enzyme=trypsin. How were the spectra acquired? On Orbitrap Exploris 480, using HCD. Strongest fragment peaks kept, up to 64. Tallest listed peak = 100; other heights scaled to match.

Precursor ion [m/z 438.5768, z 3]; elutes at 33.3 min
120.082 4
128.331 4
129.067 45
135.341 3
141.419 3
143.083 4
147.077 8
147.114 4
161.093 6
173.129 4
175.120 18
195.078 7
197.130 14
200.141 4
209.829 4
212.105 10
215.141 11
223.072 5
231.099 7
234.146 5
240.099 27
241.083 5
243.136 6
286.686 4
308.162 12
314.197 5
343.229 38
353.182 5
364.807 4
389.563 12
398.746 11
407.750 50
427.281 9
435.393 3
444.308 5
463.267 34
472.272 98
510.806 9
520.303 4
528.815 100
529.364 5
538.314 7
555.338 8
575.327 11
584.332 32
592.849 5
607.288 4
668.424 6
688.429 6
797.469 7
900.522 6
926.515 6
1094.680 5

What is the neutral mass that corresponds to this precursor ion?
1312.709 Da, from (m/z − 1.00728) × 3.

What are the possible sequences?
EQLEELQLRR (prob. 99%)

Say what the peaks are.
- y1, 175.120
- int LE-CO, 215.141
- b2-H2O, 240.099
- b2-NH3, 241.083
- int LE, 243.136
- y4 2+, 286.686
- y2-NH3, 314.197
- y5 2+, 343.229
- b3-H2O, 353.182
- y6-H2O 2+, 398.746
- y6 2+, 407.750
- y3-NH3, 427.281
- y3, 444.308
- y7-H2O 2+, 463.267
- y7 2+, 472.272
- y8-NH3 2+, 520.303
- y8 2+, 528.815
- y4-NH3, 555.338
- y9-NH3 2+, 584.332
- y9 2+, 592.849
- y5-NH3, 668.424
- y6-NH3, 797.469
- y7-NH3, 926.515